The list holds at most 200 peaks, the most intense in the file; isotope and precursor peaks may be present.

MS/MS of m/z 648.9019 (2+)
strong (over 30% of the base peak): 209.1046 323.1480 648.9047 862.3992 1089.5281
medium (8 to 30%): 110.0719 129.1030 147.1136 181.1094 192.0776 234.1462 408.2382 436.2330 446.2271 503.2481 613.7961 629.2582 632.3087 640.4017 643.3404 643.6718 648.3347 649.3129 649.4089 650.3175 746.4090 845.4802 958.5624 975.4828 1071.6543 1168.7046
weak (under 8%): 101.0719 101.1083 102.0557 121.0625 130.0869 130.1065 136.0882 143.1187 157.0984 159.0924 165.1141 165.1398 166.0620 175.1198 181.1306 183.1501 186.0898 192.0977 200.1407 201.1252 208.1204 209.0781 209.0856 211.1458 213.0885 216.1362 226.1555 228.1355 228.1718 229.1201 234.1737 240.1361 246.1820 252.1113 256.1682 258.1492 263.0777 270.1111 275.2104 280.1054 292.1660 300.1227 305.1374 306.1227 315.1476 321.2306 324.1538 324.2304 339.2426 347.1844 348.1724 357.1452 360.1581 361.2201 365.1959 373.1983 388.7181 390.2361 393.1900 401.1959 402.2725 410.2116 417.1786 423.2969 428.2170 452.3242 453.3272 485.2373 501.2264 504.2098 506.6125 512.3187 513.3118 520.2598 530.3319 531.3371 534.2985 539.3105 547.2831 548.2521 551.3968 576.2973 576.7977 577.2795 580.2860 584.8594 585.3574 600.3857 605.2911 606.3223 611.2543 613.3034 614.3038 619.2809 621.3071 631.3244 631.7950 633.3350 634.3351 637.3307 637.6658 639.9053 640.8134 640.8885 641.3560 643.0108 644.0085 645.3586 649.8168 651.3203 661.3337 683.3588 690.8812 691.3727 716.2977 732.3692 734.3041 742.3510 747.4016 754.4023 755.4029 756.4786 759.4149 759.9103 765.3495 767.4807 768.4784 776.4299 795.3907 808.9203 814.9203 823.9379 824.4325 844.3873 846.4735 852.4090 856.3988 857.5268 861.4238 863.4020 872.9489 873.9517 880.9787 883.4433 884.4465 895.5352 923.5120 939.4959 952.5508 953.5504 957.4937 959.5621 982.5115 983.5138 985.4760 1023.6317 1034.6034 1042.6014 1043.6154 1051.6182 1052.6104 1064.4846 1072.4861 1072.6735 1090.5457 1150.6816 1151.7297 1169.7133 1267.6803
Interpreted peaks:
* 147.1136 = y1
* 246.1820 = y2
* 402.2725 = y4
* 530.3319 = y5
* 645.3586 = y6
* 746.4090 = y7
* 845.4802 = y8
* 958.5624 = y9
* 1071.6543 = y10
* 1168.7046 = y11
* 584.8594 = y11 2+
* 226.1555 = b2
* 339.2426 = b3
* 452.3242 = b4
* 551.3968 = b5
* 767.4807 = b7
* 895.5352 = b8
* 952.5508 = b9
* 1051.6182 = b10
* 1150.6816 = b11
* 129.1030 = y1-H2O
* 130.0869 = y1-NH3
* 228.1718 = y2-H2O
* 513.3118 = y5-NH3
* 365.1959 = y7-NH3 2+
* 321.2306 = b3-H2O
* 1034.6034 = b10-NH3
* 101.1083 = a1
* 1023.6317 = a10
* 639.9053 = parent-H2O 2+
* 648.9047 = parent 2+
* 101.0719 = immonium Q
* 130.1065 = y1-H2O isotope
* 453.3272 = b4 isotope
* 531.3371 = y5 isotope
* 585.3574 = y11 2+ isotope
* 640.4017 = parent-H2O 2+ isotope
* 649.4089 = parent 2+ isotope
* 768.4784 = b7 isotope
* 953.5504 = b9 isotope
* 959.5621 = y9 isotope
* 1169.7133 = y11 isotope
Putative peptide: KPLLVTDQGVVK
Confidence in the match: firm
Modified residues: none
Chemical formula: C59H105N15O17
Mass error: +6.1 ppm
Matched intensity: 25%
Organism: Acididesulfobacillus acetoxydans
Precursor neutral mass: 1295.789 Da
Probably mixed in: AHNIPDFGPDSK, charge 2, m/z 649.32; its peaks: b2 209.1046, y2 234.1462, b3 323.1480, b4 436.2330, y4 446.2271, y5 503.2481, y6 650.3175, y7 765.3495, b8 852.4090, y8 862.3992, y9 975.4828, b10 1064.4846, y10 1089.5281

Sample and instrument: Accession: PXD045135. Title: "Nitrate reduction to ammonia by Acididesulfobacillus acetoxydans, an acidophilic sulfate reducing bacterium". Sample: Acididesulfobacillus acetoxydans. Sample details: strain: DSM 29876; material: cells; medium: anoxic basal medium with glycerol and yeast extract; time: mid-exponential phase; treatment: nitrate as electron acceptor (20 mM nitrate). Digestion was done with trypsin. Data were collected with HCD fragmentation on Orbitrap Exploris 480.